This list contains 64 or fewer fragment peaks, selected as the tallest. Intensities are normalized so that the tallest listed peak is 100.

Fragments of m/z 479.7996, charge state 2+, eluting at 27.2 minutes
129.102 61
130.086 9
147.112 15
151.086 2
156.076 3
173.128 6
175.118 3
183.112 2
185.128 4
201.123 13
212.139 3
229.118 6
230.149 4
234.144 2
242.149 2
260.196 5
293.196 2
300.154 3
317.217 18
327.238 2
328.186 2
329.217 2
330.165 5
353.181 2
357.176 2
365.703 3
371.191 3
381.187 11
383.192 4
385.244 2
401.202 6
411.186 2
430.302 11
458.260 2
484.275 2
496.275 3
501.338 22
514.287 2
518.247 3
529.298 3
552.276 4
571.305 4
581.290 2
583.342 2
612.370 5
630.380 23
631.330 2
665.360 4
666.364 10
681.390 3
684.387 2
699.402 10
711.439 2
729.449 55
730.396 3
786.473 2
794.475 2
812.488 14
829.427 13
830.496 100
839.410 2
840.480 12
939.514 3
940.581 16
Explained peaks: 129.10 [y(1)-H2O+]; 130.09 [y(1)-NH3+]; 147.11 [y(1)+]; 173.13 [int TV-CO]; 183.11 [int TV-H2O]; 185.13 [int AL]; 201.12 [int TV]; 212.14 [b(2)-H2O+]; 229.12 [int VE]; 230.15 [b(2)+]; 242.15 [int ALG]; 260.20 [y(2)+]; 300.15 [int VEA]; 317.22 [y(3)+]; 329.22 [b(3)+]; 330.17 [int TVE]; 371.19 [int EALG]; 401.20 [int TVEA]; 430.30 [y(4)+]; 458.26 [b(4)+]; 501.34 [y(5)+]; 529.30 [b(5)+]; 612.37 [y(6)-H2O+]; 630.38 [y(6)+]; 681.39 [b(7)-H2O+]; 699.40 [b(7)+]; 711.44 [y(7)-H2O+]; 729.45 [y(7)+]; 794.48 [b(8)-H2O+]; 812.49 [b(8)+]; 830.50 [y(8)+]
Call: KTVEALGLK (confidence 0.99)
Mods: none
Error: -1.3 ppm
Explained intensity: 76%
Species: Staphylococcus aureus
Order not shown by the fragments: none

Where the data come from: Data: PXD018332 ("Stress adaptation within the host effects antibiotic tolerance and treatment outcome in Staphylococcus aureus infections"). The sample was sourced from Staphylococcus aureus. Conditions of this sample: extract: insoluble protein fraction, trypsin digest. Digestion was done with trypsin. For these measurements the instrument was Q Exactive.